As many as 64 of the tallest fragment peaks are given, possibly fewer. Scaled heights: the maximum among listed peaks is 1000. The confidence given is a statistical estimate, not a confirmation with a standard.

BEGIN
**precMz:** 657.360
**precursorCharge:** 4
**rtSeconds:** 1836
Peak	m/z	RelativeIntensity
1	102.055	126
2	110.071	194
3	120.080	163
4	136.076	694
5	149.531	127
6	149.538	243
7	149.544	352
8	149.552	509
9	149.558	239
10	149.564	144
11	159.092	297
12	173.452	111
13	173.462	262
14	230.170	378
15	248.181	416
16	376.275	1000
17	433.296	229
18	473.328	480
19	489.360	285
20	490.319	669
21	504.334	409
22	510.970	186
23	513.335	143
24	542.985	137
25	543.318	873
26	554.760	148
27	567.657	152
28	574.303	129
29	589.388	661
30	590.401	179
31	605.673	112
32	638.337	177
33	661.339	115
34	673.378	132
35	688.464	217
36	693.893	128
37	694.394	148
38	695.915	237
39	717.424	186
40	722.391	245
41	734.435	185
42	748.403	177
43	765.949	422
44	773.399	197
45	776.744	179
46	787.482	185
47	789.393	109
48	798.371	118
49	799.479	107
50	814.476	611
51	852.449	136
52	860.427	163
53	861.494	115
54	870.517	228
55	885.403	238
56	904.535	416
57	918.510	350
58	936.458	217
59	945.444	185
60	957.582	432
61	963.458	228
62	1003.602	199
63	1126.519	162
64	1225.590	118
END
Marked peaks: immonium E = 102.055; immonium Y = 136.076; intact tag = 230.170; y1 = 376.275; y2 = 490.319; b4 = 574.303; y3 = 589.388; b5 = 661.339; b6 = 789.393; b8-H2O = 945.444; b8 = 963.458; b9 = 1126.519; b10 = 1225.590
Best match: [TMT6plex]-TQ[Deamidated]GGSQSSYVLQTEELVVNK[TMT6plex] (prob. 85%) / another sequence or form (prob. 15%)
Mods: a TMT 6/10/11-plex tag on the N-terminus, deamidation on Q2 and a TMT 6/10/11-plex tag on K20
Theoretical neutral mass: 2625.3903 Da
Matched intensity: 27%
Bond coverage: 9 of 19
Order taken from the database: T1-G4, L11-V17

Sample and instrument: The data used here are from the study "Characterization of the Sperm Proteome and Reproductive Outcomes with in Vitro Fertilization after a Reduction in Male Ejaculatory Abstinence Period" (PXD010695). The sample is from Homo sapiens. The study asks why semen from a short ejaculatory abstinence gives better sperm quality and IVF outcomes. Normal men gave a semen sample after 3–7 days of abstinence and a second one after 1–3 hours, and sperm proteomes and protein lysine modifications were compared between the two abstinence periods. Sample conditions: material: sperm from semen; clinical group: normal. The proteins underwent trypsin digestion. The instrument was Orbitrap Fusion, and the fragmentation method was HCD.